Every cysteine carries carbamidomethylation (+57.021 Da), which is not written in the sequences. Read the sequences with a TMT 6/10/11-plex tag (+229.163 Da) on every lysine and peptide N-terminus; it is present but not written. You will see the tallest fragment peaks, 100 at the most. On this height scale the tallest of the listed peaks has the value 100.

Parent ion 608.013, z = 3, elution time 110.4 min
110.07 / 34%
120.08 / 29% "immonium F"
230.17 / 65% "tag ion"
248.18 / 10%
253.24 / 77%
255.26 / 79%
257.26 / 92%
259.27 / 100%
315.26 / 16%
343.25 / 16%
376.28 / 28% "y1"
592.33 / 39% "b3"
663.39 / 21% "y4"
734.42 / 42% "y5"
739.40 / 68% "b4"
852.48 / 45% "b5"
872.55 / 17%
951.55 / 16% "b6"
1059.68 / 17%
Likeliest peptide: SQFFIVHAGTEK
Confidence: high, 99%
Modifications: only the fixed ones
Chemical formula: C79[13C]8H134N18[15N]2O22
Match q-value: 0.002
Protein match: Vitellogenin domain-containing protein (MGAL_10B068583, A0A8B6DJL7)
Position in protein: 777-788
Organism: Mytilus galloprovincialis
Observed mass: 1821.017 Da
Order not fixed by the main ion series: S1-F3, G9-E11

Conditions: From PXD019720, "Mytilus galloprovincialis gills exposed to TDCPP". Source organism: Mytilus galloprovincialis. Sample conditions: run type: fraction series; material: gills; mixed conditions: control, solvent control (acetone) and TDCPP 10 µg/L at 7 and 28 days; extract: high pH reversed-phase peptide fraction; fraction: fraction 7. The peptides result from digestion with trypsin. Tandem mass spectra were obtained on LTQ Orbitrap Elite.